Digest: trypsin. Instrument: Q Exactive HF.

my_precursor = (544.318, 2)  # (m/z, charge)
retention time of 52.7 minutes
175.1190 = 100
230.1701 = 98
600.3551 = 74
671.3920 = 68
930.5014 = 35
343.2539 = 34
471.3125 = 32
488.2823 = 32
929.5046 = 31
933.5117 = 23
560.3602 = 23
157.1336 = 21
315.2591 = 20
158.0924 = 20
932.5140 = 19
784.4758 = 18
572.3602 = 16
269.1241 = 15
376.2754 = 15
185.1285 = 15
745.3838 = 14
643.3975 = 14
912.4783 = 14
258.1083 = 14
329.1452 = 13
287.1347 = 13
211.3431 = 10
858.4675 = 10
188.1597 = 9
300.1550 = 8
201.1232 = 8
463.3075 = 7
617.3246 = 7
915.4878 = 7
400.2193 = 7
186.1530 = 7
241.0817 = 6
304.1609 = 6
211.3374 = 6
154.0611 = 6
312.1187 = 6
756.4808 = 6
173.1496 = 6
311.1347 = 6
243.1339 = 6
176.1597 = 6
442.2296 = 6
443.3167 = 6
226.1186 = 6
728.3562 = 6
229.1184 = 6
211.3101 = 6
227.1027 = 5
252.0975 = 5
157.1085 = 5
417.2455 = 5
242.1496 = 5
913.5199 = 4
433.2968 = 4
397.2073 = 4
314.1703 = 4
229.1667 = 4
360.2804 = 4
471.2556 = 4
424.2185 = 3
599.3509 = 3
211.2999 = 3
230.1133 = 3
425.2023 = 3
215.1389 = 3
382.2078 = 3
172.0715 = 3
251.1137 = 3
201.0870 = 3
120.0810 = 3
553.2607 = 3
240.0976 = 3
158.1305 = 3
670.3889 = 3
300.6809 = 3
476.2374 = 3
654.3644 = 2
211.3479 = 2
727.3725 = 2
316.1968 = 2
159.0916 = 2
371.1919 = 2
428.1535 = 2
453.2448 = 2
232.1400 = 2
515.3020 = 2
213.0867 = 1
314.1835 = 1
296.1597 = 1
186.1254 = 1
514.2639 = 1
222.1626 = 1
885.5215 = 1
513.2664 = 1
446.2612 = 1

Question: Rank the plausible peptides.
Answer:
* (+229.16)-LQEALER | 0.99

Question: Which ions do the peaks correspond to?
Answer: 175.1190 is y1+ | 304.1609 is y2+ | 417.2455 is y3+ | 488.2823 is y4+ | 617.3246 is y5+ | 745.3838 is y6+ | 343.2539 is b1+ | 471.3125 is b2+ | 600.3551 is b3+ | 671.3920 is b4+ | 784.4758 is b5+ | 913.5199 is b6+ | 157.1085 is y1-H2O+ | 158.0924 is y1-NH3+ | 287.1347 is y2-NH3+ | 400.2193 is y3-NH3+ | 471.2556 is y4-NH3+ | 727.3725 is y6-H2O+ | 728.3562 is y6-NH3+ | 654.3644 is b4-NH3+ | 315.2591 is a1+ | 443.3167 is a2+ | 572.3602 is a3+ | 643.3975 is a4+ | 756.4808 is a5+ | 885.5215 is a6+ | 157.1336 is int. AL-CO | 185.1285 is int. AL | 201.0870 is int. EA | 215.1389 is int. LE-CO | 230.1133 is int. QE-CO | 240.0976 is int. QE-H2O | 243.1339 is int. LE | 258.1083 is int. QE | 296.1597 is int. EAL-H2O | 311.1347 is int. QEA-H2O | 314.1703 is int. EAL | 329.1452 is int. QEA | 442.2296 is int. QEAL | 230.1701 is whole tag

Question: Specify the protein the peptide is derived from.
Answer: Caldesmon 1 (Cald1, E9QA15), residues 111 to 117.

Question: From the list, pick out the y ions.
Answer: y1, y2, y3, y4, y5 and y6.